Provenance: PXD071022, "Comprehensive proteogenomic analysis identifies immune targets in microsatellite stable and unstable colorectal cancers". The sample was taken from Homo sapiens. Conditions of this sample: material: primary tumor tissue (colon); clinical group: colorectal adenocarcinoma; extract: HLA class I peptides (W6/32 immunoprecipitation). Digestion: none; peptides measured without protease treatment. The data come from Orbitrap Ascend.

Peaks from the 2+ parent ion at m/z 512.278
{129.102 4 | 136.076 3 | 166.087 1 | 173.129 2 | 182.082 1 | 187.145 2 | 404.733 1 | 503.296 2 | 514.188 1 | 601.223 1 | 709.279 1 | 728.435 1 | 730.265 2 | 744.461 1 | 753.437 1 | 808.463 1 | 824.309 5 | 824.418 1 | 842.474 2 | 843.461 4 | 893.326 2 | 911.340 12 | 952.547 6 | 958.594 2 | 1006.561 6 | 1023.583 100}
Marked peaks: y_1 +Y at 182.08, b_7 at 728.44, b_8 +N at 842.47, imm. Y at 136.08
Call: KKLSSPSNY (fairly confident)
Modified residues: none
Calculated monoisotopic mass: 1022.5397 Da
Share of listed intensity explained: 4%
Backbone bonds with an ion: 2 of 8
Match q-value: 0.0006
From protein: Interferon-induced protein with tetratricopeptide repeats 5 (IFIT5, Q13325)
Species: Homo sapiens
Neutral mass: 1022.541 Da